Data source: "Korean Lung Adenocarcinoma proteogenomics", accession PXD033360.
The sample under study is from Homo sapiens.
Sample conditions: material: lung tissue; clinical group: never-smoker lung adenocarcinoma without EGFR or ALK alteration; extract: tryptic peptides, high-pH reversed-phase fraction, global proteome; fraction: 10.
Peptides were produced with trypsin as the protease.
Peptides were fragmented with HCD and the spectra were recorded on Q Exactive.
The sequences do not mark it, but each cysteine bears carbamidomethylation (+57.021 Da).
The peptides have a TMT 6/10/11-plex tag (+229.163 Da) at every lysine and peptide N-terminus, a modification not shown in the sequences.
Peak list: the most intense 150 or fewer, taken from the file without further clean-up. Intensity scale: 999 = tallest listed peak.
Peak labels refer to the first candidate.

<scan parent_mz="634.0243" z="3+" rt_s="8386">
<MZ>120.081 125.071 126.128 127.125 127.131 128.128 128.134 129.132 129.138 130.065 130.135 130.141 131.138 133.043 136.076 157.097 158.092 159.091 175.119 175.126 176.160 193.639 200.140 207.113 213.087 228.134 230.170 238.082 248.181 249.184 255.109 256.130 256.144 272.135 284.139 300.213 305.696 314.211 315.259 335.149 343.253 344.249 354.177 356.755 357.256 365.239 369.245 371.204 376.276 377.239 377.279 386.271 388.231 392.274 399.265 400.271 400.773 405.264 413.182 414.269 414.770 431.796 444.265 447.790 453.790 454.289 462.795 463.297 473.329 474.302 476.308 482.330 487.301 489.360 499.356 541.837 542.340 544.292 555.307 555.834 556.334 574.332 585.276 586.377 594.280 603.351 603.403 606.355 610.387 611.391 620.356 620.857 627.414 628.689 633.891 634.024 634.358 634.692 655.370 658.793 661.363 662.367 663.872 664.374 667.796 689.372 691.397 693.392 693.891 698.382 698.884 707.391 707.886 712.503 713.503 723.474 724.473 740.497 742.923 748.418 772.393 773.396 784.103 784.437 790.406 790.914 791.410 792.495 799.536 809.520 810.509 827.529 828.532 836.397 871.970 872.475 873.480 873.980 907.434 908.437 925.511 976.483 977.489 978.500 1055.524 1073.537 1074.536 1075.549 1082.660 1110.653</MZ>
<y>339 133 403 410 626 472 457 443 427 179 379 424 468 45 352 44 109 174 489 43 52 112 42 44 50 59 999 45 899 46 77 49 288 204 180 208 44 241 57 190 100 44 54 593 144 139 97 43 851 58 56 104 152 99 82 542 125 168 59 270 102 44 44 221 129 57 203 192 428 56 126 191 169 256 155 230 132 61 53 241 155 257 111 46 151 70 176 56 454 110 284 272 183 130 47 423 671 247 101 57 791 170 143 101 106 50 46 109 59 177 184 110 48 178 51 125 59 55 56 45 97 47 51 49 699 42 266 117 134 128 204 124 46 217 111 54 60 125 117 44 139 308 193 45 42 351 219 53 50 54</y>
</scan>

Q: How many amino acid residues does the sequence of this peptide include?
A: Length: 14 residues.

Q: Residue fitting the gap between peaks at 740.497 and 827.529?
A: They sit 87.032 apart, and that matches serine (S) (residue mass 87.032).

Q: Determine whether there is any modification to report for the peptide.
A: None to report.

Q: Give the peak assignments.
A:
y1 +R 175.12
y3 +VN 388.23
y4 +V 487.30
y5 +S 574.33
y6 +S 661.36
y7 +E 790.41
y8 +W 976.48
y9 +P 1073.54
b1 +R 386.27
b1++ 193.64
b2 +L 499.36
b3 +Q 627.41
b3++ 314.21
b4 +L 740.50
b5 +S 827.53
b5++ 414.27
b6++ +P 462.80
b7 +W 1110.65
b7++ 555.83
b8++ +E 620.36
b9++ +S 663.87
b10++ +S 707.39
y1-NH3 158.09
y2-NH3 272.14
y3-NH3 371.20
y7-H2O 772.39
y9-H2O 1055.52
b2-NH3 482.33
b3-NH3 610.39
b3-NH3++ 305.70
b4-NH3 723.47
b5-H2O 809.52
b5-NH3 810.51
b5-H2O++ 405.26
b6-H2O++ 453.79
b10-H2O++ 698.38
a4 712.50
a5 799.54
a7 1082.66
precursor+++ 634.02
PW-CO internal 256.14
PW internal 284.14
PWE internal 413.18
immonium W 159.09
cleaved tag 230.17
reporter 126.13
reporter 127.13
reporter 127.13
reporter 128.13
reporter 128.13
reporter 129.13
reporter 129.14
reporter 130.14
reporter 130.14
reporter 131.14
b5++ iso1 414.77
b6-H2O++ iso1 454.29
b6++ iso1 463.30
b7++ iso1 556.33
b3-NH3 iso1 611.39
b8++ iso1 620.86
precursor+++ iso1 634.36
precursor+++ iso2 634.69
y6 iso1 662.37
b9++ iso1 664.37
b10-H2O++ iso1 698.88
b10++ iso1 707.89
a4 iso1 713.50
b4-NH3 iso1 724.47
y7-H2O iso1 773.40
y7 iso1 791.41
b5 iso1 828.53
y8 iso1 977.49
y8 iso2 978.50
y9 iso1 1074.54

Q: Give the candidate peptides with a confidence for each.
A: RLQLSPWESSVVNR (99%)

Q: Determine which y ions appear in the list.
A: y1, y3, y4, y5, y6, y7, y8 and y9.

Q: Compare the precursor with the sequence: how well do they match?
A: Theoretical m/z = 634.0249, thus error = -1.0 ppm.

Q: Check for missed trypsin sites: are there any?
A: The count is 1, after R1.

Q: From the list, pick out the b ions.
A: b1, b2, b3, b4, b5, b6, b7, b8, b9 and b10.